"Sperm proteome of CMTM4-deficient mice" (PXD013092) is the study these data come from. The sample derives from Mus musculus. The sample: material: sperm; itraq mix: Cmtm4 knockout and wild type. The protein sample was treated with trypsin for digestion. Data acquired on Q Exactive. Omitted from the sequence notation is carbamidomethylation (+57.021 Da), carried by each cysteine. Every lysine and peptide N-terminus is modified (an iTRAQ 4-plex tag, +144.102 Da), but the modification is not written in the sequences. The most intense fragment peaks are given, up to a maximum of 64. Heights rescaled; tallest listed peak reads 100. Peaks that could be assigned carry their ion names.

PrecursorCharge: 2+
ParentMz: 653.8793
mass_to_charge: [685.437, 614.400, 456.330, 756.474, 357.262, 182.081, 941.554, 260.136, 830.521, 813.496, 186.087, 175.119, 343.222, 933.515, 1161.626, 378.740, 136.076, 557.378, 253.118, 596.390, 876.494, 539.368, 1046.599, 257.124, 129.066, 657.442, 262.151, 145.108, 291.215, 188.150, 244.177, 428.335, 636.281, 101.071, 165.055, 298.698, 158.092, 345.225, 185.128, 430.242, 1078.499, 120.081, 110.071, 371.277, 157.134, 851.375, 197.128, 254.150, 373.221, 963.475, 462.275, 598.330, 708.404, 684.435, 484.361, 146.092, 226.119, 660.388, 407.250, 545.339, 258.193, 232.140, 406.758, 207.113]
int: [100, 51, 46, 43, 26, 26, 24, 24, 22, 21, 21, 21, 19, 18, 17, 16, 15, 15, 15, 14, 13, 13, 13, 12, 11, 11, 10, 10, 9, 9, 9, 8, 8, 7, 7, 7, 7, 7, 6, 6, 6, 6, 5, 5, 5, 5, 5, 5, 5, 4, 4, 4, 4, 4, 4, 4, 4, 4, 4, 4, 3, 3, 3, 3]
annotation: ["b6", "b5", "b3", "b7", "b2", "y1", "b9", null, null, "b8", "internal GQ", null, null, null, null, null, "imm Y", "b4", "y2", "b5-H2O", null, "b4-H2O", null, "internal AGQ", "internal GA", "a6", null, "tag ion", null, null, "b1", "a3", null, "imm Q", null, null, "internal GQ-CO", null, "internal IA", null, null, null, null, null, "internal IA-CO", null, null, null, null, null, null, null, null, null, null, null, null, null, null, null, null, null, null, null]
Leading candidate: VLVTGAAGQIAY
Confidence: high
Elemental formula: C57[13C]3H99N14[15N]O17
Calculated monoisotopic mass: 1305.7414 Da
Mass error: +2.0 ppm
Intensity explained: 61%
Backbone bonds with an ion: 11 of 11
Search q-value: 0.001
From protein: Malate dehydrogenase, cytoplasmic (Mdh1, P14152)
Position in protein: 7-18
Organism: Mus musculus
Neutral mass: 1305.744 Da